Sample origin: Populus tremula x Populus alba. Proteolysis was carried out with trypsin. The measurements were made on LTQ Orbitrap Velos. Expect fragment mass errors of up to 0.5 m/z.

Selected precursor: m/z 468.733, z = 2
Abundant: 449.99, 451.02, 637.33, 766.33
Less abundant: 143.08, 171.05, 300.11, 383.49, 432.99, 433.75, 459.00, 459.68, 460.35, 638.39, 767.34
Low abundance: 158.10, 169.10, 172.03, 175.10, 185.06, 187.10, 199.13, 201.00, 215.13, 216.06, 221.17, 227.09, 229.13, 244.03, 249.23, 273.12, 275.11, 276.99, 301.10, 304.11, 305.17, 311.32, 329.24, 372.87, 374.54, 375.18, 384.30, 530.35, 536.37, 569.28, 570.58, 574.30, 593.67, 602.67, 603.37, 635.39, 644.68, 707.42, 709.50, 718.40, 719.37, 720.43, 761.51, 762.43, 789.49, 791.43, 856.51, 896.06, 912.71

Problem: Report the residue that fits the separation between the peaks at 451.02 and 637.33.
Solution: The gap comes to 186.31. The residue that fits is tryptophan (W), residue mass 186.08.

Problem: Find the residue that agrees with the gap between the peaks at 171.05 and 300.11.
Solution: Observed difference: 129.06. Matching residue: glutamate (E). Residue mass: 129.04.

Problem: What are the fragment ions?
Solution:
- 175.10: y1 +R
- 304.11: y2 +E
- 451.02: y3 +F
- 637.33: y4 +W
- 766.33: y5 +E
- 171.05: b2 +AV
- 300.11: b3 +E
- 762.43: b6 +WFE
- 143.08: a2
- 459.68: p-H2O²⁺
- 638.39: y4 iso1
- 767.34: y5 iso1

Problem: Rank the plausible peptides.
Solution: {"AVEWFER": "high, 99%"}

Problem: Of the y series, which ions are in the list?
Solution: y1, y2, y3, y4 and y5.

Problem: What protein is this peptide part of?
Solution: Smr domain-containing protein (POPTR_003G089600, U5GM23, Populus trichocarpa), residues 247 to 253; number of other genes with the same peptide: 2.